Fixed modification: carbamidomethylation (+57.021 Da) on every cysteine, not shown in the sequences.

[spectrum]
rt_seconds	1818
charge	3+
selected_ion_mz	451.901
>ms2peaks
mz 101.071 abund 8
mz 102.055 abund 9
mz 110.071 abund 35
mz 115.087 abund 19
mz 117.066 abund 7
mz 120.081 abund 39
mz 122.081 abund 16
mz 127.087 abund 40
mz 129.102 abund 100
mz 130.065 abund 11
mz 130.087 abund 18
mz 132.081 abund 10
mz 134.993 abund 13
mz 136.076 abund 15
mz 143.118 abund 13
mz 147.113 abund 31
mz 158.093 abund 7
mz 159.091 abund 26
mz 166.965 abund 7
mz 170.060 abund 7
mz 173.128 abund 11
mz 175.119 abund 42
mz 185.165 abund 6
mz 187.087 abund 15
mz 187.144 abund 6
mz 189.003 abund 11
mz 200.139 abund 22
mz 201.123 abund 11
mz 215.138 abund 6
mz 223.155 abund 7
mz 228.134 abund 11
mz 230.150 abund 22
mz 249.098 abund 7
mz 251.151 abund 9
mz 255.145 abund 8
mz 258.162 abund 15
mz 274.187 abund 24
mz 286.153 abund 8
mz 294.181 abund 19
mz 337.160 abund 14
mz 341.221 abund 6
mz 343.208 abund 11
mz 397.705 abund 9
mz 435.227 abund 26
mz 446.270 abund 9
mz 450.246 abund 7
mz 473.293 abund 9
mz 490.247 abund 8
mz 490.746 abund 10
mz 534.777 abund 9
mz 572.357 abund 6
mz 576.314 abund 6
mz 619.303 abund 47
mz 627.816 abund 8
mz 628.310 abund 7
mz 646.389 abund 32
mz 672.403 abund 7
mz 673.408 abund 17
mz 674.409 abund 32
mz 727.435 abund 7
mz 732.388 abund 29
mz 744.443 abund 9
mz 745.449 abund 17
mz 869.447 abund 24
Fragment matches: 101.071 imm Q; 102.055 imm E; 110.071 imm H; 158.093 y_1-NH3; 159.091 imm W; 175.119 y_1; 258.162 a_2; 274.187 y_2; 286.153 b_2; 337.160 int AQH; 435.227 y_7(2+); 450.246 int AQHL; 490.247 y_8-H2O(2+); 490.746 y_8-NH3(2+); 534.777 y_9(2+); 619.303 y_5; 627.816 y_10(2+); 732.388 y_6; 869.447 y_7
ID: VWAQHLSEEVR
Confidence: 99%
Not ruled out: none
Explained intensity: 34%; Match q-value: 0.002; Neutral mass: 1352.681 Da; Specificity: one end was not made by the enzyme

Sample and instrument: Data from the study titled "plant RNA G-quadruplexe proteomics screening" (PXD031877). organism=Arabidopsis thaliana. Recorded for this sample: material: 7-day-old seedling lysate. The enzyme used for digestion was trypsin. Spectrometer: Q Exactive HF-X.